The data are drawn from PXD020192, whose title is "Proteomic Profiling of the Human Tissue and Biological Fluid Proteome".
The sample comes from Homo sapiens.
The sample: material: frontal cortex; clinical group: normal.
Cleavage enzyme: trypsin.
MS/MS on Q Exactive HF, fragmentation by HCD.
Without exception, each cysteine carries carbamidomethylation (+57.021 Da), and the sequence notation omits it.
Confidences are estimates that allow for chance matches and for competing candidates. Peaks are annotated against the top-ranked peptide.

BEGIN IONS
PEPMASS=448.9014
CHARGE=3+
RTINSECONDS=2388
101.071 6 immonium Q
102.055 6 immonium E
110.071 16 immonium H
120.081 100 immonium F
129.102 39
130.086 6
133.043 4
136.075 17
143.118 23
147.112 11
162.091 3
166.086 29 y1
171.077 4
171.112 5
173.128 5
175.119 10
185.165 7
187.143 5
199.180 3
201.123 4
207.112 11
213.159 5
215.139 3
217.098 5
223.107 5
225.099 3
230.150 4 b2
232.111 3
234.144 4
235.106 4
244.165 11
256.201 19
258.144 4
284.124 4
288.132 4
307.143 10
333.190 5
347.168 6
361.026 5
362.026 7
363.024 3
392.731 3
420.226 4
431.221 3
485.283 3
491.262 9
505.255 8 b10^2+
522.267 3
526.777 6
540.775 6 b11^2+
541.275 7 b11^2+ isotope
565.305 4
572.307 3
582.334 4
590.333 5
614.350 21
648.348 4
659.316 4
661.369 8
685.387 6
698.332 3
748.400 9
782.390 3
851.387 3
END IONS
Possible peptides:
* TKEQASHLGGAVF: likely, 65%
* another sequence or form: unlikely, 35%
Precursor neutral mass: 1343.682 Da